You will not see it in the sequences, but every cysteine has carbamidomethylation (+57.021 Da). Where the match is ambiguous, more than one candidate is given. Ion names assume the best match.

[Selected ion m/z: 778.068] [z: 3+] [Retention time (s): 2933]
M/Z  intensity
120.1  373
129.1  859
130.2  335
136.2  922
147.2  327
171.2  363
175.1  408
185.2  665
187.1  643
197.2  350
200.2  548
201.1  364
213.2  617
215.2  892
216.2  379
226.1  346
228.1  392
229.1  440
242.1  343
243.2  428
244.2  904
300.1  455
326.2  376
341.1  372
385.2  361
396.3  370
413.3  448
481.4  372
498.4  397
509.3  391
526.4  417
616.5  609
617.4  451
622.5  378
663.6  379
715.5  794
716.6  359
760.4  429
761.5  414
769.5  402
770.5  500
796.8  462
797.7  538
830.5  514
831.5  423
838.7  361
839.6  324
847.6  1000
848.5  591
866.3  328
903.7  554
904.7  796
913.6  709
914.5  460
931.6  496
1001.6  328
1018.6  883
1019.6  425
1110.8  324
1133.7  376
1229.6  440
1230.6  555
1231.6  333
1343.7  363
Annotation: 129.1 (y1-H2O+), 147.2 (y1+), 171.2 (b2+), 413.3 (b4+), 526.4 (b5+), 616.5 (y5+), 715.5 (y6+), 716.6 (y6+ 13C), 830.5 (y7+), 847.6 (y15++), 931.6 (y8+), 1018.6 (y9+), 1019.6 (y9+ 13C), 1133.7 (y10+)
Best candidate: IGQNLITCANNDSTDVSLLRK
ID confidence: 0.99
Modifications: only the fixed ones
Chemical formula: C96H166N30O35S
Share of listed intensity explained: 25%
Bonds covered: 11 of 20
Taxon: Exaiptasia diaphana
Measured neutral mass: 2331.182 Da
Order not shown by the fragments: I1-G2, Q3-N4, T7-N11, S17-R20

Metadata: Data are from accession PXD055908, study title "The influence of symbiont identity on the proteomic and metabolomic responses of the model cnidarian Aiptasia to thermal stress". This sample is of Exaiptasia diaphana origin. Recorded for this sample: material: host tissue fraction (symbionts removed). Peptides were produced with trypsin as the protease. Acquisition details: instrument Orbitrap Fusion Lumos, fragmentation HCD. Low-resolution MS/MS; allow 0.5 m/z on fragment masses.